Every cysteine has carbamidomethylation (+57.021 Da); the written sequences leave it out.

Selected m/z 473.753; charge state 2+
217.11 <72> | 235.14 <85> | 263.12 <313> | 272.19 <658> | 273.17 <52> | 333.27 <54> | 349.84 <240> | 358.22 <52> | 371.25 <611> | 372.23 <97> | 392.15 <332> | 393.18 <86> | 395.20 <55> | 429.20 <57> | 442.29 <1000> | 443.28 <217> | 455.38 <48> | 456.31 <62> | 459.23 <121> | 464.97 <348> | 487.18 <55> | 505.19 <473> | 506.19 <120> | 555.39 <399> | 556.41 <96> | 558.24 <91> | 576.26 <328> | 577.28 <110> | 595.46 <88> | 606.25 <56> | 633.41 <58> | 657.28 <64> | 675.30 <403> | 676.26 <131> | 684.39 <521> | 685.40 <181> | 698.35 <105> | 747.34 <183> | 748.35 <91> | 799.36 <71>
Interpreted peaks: {"y2+ +PR": 272.19, "y3+ +V": 371.25, "y4+ +A": 442.29, "y5+ +L": 555.39, "y6+ +E": 684.39, "y7+ +D": 799.36, "b2+ +FD": 263.12, "b3+ +E": 392.15, "b4+ +L": 505.19, "b5+ +A": 576.26, "b6+ +V": 675.30, "b4-H2O+": 487.18, "b5-H2O+": 558.24, "b6-H2O+": 657.28, "a2+": 235.14, "precursor-H2O++": 464.97, "y3+ 13C": 372.23, "b3+ 13C": 393.18, "y4+ 13C": 443.28, "b4+ 13C": 506.19, "y5+ 13C": 556.41, "b5+ 13C": 577.28, "b6+ 13C": 676.26, "y6+ 13C": 685.40}
Sequence: FDELAVPR (0.99)
Modified residues: none; Elemental formula: C43H67N11O13; Monoisotopic mass: 945.4920 Da; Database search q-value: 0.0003; Order not shown by the fragments: P7-R8

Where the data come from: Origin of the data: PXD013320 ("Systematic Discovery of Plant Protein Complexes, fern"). The sample was sourced from Ceratopteris richardii. Conditions of this sample: run type: fraction series; material: frond extract; extract: native extract, size exclusion chromatography. Proteolysis: trypsin. Spectrometer: Orbitrap Fusion. Expect fragment mass errors of up to 0.5 m/z.